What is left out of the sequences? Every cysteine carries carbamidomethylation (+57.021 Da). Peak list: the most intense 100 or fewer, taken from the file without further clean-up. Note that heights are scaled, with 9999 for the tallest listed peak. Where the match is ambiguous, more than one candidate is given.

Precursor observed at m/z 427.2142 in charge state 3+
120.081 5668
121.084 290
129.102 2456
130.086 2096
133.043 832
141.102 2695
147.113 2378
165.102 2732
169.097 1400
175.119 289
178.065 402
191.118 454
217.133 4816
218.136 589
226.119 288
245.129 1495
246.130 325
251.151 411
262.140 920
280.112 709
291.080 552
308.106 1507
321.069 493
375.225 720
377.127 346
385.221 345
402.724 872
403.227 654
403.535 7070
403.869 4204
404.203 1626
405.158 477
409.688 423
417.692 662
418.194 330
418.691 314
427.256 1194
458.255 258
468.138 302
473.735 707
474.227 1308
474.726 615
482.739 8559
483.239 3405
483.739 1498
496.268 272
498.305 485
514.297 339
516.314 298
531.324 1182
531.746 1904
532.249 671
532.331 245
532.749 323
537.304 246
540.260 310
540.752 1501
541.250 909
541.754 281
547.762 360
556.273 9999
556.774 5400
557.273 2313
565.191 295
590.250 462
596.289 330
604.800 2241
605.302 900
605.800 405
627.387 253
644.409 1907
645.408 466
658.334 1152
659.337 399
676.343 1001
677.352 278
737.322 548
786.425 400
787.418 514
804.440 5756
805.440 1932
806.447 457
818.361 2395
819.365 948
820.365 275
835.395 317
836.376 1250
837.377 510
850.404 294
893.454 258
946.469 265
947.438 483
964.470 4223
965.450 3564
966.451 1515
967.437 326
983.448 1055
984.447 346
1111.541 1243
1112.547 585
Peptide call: APFCCLRLDK - confident
Formula: C55H90N16O15S2 | Theoretical neutral mass: 1278.6213 Da | Precursor mass error: -0.4 ppm | Neutral mass: 1278.621 Da | Residues whose order the peaks leave open: none
Explained peaks: {"556.27": "y8²⁺", "482.74": "y7²⁺", "403.54": "y9³⁺", "804.44": "y6", "120.08": "F immonium", "556.77": "y8²⁺ 13C", "217.13": "PF-CO internal", "964.47": "y7", "403.87": "y9³⁺ 13C", "483.24": "y7²⁺ 13C", "141.10": "a2", "129.10": "y1-H2O", "147.11": "y1", "557.27": "y8²⁺ 13C2", "604.80": "y9²⁺", "130.09": "y1-NH3", "805.44": "y6 13C", "644.41": "y5", "404.20": "y9³⁺ 13C2", "308.11": "FC internal", "483.74": "y7²⁺ 13C2", "245.13": "PF internal", "169.10": "b2", "474.23": "y7-NH3²⁺", "1111.54": "y8", "531.32": "y4", "262.14": "y2", "605.30": "y9²⁺ 13C", "402.72": "y6²⁺", "133.04": "C(cam) immonium", "375.23": "y3", "280.11": "FC-CO internal", "473.74": "y7-H2O²⁺", "403.23": "y6²⁺ 13C", "474.73": "y7-NH3²⁺ 13C", "218.14": "PF-CO internal 13C", "1112.55": "y8 13C", "787.42": "y6-NH3", "321.07": "CC internal", "498.31": "LRLD internal", "947.44": "y7-NH3", "405.16": "PFC internal", "645.41": "y5 13C", "590.25": "CCLR internal", "806.45": "y6 13C2", "605.80": "y9²⁺ 13C2", "786.43": "y6-H2O", "547.76": "y8-NH3²⁺", "385.22": "RLD internal", "514.30": "y4-NH3", "596.29": "y9-NH3²⁺", "246.13": "PF internal 13C", "468.14": "FCC internal", "565.19": "PFCC internal", "121.08": "F immonium 13C", "946.47": "y7-H2O", "627.39": "y5-NH3", "532.33": "y4 13C"}

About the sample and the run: Experimental condition: run type: standard. Fragmentation by HCD. The sample consists of synthetic peptides.